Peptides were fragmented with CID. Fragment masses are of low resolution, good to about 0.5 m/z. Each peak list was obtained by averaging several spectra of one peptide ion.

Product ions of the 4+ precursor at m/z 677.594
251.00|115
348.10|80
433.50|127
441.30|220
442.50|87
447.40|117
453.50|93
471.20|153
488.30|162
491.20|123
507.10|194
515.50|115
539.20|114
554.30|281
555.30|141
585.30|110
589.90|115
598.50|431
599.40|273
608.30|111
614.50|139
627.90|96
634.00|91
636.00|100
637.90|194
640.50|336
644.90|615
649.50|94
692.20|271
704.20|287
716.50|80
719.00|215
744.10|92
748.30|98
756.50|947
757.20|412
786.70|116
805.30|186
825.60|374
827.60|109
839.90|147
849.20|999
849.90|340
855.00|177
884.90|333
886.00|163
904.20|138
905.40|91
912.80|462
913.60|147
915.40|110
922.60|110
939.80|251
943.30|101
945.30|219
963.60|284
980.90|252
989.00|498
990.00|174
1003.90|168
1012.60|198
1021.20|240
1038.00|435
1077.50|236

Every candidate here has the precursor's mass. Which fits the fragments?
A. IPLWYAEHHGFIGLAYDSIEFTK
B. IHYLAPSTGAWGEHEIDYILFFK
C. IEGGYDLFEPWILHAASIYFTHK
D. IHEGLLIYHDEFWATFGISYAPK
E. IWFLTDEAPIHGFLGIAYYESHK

B
Tally of matched b and y ions: 3 for A, 25 for B, 5 for C, 10 for D and 6 for E.

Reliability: 99%
Ion assignments: b2 251.00, y3 441.30, y4 554.30, b5 598.50, b12 2+ 627.90, y5-H2O 649.50, b13 2+ 692.20, b15 2+ 825.60, y13 2+ 849.20, y14 2+ 884.90, y15 2+ 912.80, b17 2+ 939.80, y16 2+ 963.60, b18 2+ 1021.20, b19 2+ 1077.50